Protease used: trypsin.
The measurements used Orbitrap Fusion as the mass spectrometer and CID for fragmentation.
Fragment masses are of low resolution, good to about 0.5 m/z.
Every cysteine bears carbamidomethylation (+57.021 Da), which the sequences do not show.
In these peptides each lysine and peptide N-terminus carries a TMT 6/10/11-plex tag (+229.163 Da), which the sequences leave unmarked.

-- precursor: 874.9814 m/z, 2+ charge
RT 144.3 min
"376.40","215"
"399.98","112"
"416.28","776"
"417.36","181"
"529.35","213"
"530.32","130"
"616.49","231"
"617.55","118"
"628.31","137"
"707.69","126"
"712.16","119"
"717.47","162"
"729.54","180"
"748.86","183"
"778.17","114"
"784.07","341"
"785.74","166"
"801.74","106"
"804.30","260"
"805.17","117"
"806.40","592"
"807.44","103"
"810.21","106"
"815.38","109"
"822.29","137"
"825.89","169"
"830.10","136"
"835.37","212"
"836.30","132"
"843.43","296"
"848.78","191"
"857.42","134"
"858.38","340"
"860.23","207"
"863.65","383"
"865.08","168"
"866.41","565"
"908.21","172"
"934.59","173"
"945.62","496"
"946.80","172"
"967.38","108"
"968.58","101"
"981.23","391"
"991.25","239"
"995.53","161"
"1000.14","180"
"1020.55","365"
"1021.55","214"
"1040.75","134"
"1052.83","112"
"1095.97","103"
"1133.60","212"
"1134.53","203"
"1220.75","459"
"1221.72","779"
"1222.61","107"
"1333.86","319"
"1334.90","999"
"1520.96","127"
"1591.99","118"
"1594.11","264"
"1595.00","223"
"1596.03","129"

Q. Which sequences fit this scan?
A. WLSISEFQIPGSR
Confidence: confident
Other possibilities: none found

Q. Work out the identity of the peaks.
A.
1020.55 → y9
1133.60 → y10
1333.86 → y12
616.49 → b3
729.54 → b4
945.62 → b6
416.28 → y4 or b1
529.35 → y5 or b2
1220.75 → y11 or b8
866.41 → prec-H2O 2+
617.55 → b3 iso1
946.80 → b6 iso1
1021.55 → y9 iso1

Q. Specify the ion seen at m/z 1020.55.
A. m/z 1020.55 is identified as y9, representing the last 9 residues (SEFQIPGSR), charge 1+.

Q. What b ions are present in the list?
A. b3, b4 and b6.

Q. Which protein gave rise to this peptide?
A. Membrane protein YdfJ (PAPYR_6054, A0ABQ8UNB8), residues 824 to 836.

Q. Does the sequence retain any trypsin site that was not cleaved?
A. None.